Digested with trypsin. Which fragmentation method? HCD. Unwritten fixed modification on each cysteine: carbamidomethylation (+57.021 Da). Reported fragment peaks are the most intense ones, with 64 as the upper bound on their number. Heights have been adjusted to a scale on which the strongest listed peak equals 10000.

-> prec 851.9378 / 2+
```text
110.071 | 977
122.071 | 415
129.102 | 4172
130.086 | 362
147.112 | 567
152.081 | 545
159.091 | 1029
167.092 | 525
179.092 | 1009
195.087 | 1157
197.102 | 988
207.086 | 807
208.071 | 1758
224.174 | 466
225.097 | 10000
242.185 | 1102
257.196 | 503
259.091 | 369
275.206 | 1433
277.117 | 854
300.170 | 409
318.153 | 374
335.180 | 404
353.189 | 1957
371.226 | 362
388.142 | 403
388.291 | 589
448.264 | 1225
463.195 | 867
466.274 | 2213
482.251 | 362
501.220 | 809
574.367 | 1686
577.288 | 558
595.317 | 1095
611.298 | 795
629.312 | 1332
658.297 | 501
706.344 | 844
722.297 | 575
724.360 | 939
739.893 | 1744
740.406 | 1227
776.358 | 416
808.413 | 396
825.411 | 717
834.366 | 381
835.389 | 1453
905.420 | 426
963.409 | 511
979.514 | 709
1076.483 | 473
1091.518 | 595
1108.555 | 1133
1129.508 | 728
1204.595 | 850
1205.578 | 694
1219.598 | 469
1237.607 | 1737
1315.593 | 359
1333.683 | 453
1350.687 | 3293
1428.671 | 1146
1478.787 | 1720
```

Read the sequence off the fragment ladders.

In neutral form, the 2+ precursor at m/z 851.9378 has a mass of 1701.861 Da.

y ladder, read from the C-terminal end, beginning with water plus a proton (19.018):
y1 147.112: +128.094 = K
y2 275.206: +128.094 = K
y3 388.291: +113.085 = L/I
y4 574.367: +186.076 = W
y ion 979.514: +405.147 = an unread stretch
y ion 1108.555: +129.041 = E
y ion 1237.607: +129.052 = E
y ion 1350.687: +113.080 = L/I
y ion 1478.787: +128.100 = K
Subtracting the last y ion from MH+: 224.08 = a gap that may be H + S (this step gives no order)

Series: b; read from: N-terminus; start: a proton (1.007):
b2 225.097: +224.090 = a gap that may be H + S (this step gives no order)
b3 353.189: +128.092 = K
b4 466.274: +113.085 = L/I
b5 595.317: +129.043 = E
b6 724.360: +129.043 = E
b ion 1129.508: +405.148 = an unread stretch
b ion 1315.593: +186.085 = W
b ion 1428.671: +113.078 = L/I
Last b ion to MH+ minus water: 256.19 = tentatively K + K

These steps get as far as [224.090]KLEE[405.148]WLKK, leaving the gaps open. L is written for L/I.

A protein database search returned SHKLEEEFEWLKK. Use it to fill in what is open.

SH accounts for the 224.090 gap (calc. 224.091).
EFE accounts for the 405.148 gap (calc. 405.154).
Total: 1701.873 Da calculated, 1701.861 Da from the precursor.

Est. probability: 99%
Annotated peaks:
* 225.097 = b2
* 129.102 = y1-H2O
* 1350.687 = y10
* 466.274 = b4
* 353.189 = b3
* 739.893 = y11²⁺
* 1237.607 = y9
* 1478.787 = y11
* 574.367 = y4
* 835.389 = b7-H2O
* 275.206 = y2
* 448.264 = b4-H2O
* 1428.671 = b11
* 1108.555 = y8
* 242.185 = internal-KL
* 595.317 = b5
* 159.091 = immonium W
* 197.102 = a2
* 110.071 = immonium H
* 724.360 = b6
* 463.195 = internal-FEW
* 277.117 = internal-EF
* 706.344 = b6-H2O
* 501.220 = internal-LEEE
* 207.086 = b2-H2O
* 1129.508 = b9
* 979.514 = y7
* 388.291 = y3
* 147.112 = y1
* 257.196 = y2-H2O
* 658.297 = b10²⁺
* 1219.598 = y9-H2O
* 300.170 = internal-WL
* 335.180 = b3-H2O
* 259.091 = internal-EE
* 371.226 = internal-KLE
* 130.086 = y1-NH3
* 1315.593 = b10